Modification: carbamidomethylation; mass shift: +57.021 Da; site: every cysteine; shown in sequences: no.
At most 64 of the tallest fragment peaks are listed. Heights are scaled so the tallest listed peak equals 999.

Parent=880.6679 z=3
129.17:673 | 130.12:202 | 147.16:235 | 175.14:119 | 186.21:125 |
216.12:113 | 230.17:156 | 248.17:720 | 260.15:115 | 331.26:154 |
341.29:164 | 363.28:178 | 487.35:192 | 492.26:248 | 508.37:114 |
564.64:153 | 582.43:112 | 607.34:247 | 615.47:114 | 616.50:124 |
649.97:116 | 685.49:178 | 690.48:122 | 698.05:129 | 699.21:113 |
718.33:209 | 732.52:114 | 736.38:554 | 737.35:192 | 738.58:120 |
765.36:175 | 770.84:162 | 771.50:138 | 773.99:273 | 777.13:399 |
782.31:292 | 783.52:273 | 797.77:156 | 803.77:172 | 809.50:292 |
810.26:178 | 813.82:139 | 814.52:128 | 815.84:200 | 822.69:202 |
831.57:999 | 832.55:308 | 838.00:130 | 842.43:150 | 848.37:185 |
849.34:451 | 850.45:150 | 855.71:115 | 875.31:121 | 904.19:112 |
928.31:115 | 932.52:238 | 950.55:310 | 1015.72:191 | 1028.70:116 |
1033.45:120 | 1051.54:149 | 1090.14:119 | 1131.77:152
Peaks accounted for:
- 129.17: y1-H2O
- 147.16: y1
- 216.12: b2
- 248.17: y2
- 331.26: b3
- 363.28: y3
- 487.35: b5
- 492.26: y4
- 607.34: y5
- 615.47: b6
- 718.33: y6-H2O
- 736.38: y6
- 737.35: y6 13C
- 848.37: prec-H3PO4 3+
- 849.34: y7
- 850.45: y7 13C
- 904.19: b16-H3PO4 2+
- 932.52: y8-H2O
- 950.55: y8
- 1028.70: y17-H3PO4 2+
- 1051.54: y9
Possible identities: {"KSDGVKES[Phospho]S[Phospho]ES[Phospho]TNTTIEDEDTK": "25%", "KSDGVKESS[Phospho]ES[Phospho]T[Phospho]NTTIEDEDTK": "20%", "KSDGVKES[Phospho]S[Phospho]EST[Phospho]NTTIEDEDTK": "15%", "KSDGVKES[Phospho]SES[Phospho]T[Phospho]NTTIEDEDTK": "15%"}
Neutral mass: 2638.982 Da

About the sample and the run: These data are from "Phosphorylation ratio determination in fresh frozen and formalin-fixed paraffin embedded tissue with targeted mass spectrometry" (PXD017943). Origin (species): Homo sapiens. Sample conditions: material: fresh frozen brain tissue; clinical group: normal brain. Mass spectrometer: Orbitrap Fusion Lumos. MS2 resolution: low (0.5 m/z tolerance).